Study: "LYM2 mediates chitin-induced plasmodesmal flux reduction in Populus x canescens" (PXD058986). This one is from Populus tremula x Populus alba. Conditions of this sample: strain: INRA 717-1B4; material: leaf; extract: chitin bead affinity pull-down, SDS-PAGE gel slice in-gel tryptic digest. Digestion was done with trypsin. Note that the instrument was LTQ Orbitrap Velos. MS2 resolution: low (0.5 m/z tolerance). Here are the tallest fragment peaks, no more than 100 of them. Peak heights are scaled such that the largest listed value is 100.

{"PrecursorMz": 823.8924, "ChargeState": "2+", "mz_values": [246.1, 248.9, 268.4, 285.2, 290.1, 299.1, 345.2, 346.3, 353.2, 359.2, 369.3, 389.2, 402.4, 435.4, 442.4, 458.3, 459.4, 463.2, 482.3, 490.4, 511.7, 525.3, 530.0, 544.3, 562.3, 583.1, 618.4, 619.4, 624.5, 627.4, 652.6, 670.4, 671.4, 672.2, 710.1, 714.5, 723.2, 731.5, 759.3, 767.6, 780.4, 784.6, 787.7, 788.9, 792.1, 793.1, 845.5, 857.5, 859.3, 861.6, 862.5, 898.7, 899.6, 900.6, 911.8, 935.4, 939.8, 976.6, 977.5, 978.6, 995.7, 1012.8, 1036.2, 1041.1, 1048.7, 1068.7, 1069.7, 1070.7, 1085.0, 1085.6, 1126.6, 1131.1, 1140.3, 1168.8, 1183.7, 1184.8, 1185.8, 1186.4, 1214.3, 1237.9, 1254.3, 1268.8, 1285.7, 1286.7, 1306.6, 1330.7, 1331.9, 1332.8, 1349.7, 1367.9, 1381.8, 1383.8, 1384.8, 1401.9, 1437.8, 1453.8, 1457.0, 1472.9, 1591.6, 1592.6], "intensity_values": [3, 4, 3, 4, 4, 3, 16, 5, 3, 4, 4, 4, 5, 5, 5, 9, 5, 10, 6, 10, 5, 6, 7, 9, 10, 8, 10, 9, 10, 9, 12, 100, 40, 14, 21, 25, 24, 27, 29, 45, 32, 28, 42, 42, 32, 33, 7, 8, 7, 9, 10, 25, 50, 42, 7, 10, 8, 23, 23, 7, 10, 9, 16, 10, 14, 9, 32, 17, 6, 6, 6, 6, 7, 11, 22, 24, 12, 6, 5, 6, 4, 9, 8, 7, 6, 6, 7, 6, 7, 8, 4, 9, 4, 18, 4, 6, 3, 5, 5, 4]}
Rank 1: SNNFDGLN(deam)NPDIVAR
Conf.: 0.70
Competing matches: SNNFDGLNN(deam)PDIVAR [0.20]
Measured neutral mass: 1645.770 Da
Marked peaks, assuming the first:
* 670.4 = y6
* 899.6 = y8
* 671.4 = y6 iso1
* 1069.7 = y10
* 780.4 = y14(2+)
* 784.6 = y7
* 731.5 = b7-NH3
* 1184.8 = y11
* 1401.9 = b13
* 1070.7 = y10 iso1
* 345.2 = y3
* 1185.8 = y11 iso1
* 652.6 = y6-H2O
* 463.2 = b4
* 995.7 = y9-NH3
* 618.4 = b6-NH3
* 458.3 = y4
* 1383.8 = b13-H2O
* 1012.8 = y9
* 1285.7 = b12-NH3
* 845.5 = b8-H2O
* 1286.7 = b12-NH3 iso1
* 1331.9 = y12
* 1332.8 = y12 iso1
* 435.4 = a4
* 1472.9 = b14
* 246.1 = y2
* 299.1 = b3-NH3